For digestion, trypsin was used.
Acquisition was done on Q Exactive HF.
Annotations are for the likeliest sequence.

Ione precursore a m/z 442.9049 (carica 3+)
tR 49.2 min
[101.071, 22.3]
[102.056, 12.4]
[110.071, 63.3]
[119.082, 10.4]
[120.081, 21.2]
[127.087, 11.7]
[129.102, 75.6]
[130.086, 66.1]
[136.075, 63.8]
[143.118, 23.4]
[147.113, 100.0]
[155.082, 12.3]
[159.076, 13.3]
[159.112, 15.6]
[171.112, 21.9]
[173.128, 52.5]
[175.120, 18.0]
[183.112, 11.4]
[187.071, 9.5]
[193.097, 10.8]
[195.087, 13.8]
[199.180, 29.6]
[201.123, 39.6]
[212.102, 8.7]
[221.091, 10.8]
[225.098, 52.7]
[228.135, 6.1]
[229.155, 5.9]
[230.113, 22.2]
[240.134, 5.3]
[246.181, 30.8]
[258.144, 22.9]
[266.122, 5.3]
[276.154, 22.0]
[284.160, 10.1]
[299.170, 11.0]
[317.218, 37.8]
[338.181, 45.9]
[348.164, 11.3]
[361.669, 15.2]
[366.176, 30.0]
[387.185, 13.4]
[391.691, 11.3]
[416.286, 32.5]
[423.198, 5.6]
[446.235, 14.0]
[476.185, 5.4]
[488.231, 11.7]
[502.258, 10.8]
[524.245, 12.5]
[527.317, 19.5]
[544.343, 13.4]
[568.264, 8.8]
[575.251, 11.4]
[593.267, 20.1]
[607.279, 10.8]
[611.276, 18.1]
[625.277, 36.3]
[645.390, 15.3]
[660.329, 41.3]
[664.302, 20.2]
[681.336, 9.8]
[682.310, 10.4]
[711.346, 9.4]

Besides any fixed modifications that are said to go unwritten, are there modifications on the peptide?
No.

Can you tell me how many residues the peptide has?
13 residues.

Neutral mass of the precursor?
Multiplying (m/z − 1.00728) by 3 gives a neutral mass of 1325.693 Da.

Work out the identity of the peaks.
147.113: y1; 246.181: y2; 317.218: y3; 159.112: y3²⁺; 416.286: y4; 544.343: y5; 645.390: y6; 366.176: b3; 423.198: b4; 212.102: b4²⁺; 524.245: b5; 611.276: b6; 682.310: b7; 129.102: y1-H2O; 130.086: y1-NH3; 229.155: y2-NH3; 527.317: y5-NH3; 348.164: b3-H2O; 593.267: b6-H2O; 664.302: b7-H2O; 201.123: a2; 338.181: a3; 143.118: internal VA-CO; 159.076: internal GT; 171.112: internal VA; 195.087: internal HG; 228.135: internal QV; 230.113: internal TQ; 299.170: internal QVA; 101.071: immonium Q; 110.071: immonium H

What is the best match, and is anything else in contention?
DIHGTSATQVAVK [secure, 99%]

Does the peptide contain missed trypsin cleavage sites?
It has none.